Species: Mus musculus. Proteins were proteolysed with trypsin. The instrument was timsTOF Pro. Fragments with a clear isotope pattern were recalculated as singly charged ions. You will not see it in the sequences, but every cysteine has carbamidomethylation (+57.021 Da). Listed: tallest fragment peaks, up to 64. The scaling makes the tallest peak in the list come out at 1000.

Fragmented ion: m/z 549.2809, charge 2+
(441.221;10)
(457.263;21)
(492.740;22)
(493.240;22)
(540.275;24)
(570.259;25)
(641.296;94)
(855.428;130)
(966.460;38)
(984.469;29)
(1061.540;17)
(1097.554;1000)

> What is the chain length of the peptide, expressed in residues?
8 residues long.

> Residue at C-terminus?
It is arginine (R).

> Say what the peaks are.
1097.55 is precursor+ | 855.43 is y6+ | 641.30 is y5+ | 966.46 is y7-H2O+ | 984.47 is y7+ | 570.26 is y4+ | 540.28 is precursor-H2O++ | 493.24 is y7++ 13C | 492.74 is y7++ | 457.26 is b3+ | 441.22 is y3+

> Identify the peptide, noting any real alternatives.
LEK[hydroxyisobutyryl]AEHER
Match confidence: 0.90
Not ruled out: none close